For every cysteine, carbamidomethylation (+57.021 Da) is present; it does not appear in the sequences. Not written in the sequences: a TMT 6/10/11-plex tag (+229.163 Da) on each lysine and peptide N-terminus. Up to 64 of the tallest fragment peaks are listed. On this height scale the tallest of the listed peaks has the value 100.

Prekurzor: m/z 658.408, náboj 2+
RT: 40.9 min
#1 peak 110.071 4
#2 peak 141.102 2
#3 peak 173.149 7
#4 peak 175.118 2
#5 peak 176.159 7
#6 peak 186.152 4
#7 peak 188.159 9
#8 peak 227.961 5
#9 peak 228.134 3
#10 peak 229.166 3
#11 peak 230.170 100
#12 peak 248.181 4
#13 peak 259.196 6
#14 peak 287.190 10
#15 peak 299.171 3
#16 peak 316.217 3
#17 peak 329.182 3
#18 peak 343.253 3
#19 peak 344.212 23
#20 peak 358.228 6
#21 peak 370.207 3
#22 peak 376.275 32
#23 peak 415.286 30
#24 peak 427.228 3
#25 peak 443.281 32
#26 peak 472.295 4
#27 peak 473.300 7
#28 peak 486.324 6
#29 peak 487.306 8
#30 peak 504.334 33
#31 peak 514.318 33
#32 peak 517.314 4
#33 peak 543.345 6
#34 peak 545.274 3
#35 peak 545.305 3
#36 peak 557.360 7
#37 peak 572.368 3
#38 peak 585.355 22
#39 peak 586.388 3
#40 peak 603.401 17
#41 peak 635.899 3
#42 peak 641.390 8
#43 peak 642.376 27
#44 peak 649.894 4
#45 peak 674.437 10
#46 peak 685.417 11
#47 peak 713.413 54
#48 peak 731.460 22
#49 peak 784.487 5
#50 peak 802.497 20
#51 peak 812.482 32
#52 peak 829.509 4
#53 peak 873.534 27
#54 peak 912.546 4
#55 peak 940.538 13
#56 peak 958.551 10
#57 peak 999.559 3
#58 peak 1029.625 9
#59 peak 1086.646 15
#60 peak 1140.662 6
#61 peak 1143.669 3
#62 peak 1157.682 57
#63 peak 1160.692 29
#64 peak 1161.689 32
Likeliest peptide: GGVAAGAVQK
Confidence: 0.99
Competing matches: none in contention
Chemical formula: C52[13C]8H104N14[15N]2O16
Theoretical neutral mass: 1314.8025 Da
Bonds covered: 9 of 9
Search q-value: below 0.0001
From protein: LD24793p (Ref1, Q9V3E7)
Residues: 68-77
Taxon: Drosophila melanogaster
Neutral mass: 1314.801 Da
Order taken from the database: none
Labelled peaks: 228.134 -> VQ internal | 230.170 -> tag ion | 259.196 -> a1 | 287.190 -> b1 | 299.171 -> AVQ internal | 316.217 -> a2 | 344.212 -> b2 | 376.275 -> y1 | 415.286 -> a3 | 443.281 -> b3 | 486.324 -> y2-18 | 487.306 -> y2-17 | 504.334 -> y2 | 514.318 -> b4 | 557.360 -> a5 | 585.355 -> b5 | 603.401 -> y3 | 642.376 -> b6 | 649.894 -> p-17(2+) | 674.437 -> y4 | 685.417 -> a7 | 713.413 -> b7 | 731.460 -> y5 | 784.487 -> a8 | 802.497 -> y6 | 812.482 -> b8 | 873.534 -> y7 | 912.546 -> a9 | 940.538 -> b9 | 1029.625 -> y9

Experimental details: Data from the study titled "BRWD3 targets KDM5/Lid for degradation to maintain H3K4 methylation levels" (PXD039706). The material is from Drosophila melanogaster. Sample conditions: material: embryos; time: 18-24 h after egg laying; extract: anti-HA immunoprecipitation; mixed conditions: BRWD3-HA IP and Oregon-R control IP, 3 replicates each. For digestion, trypsin was used. How were the spectra acquired? On Orbitrap Fusion, using HCD.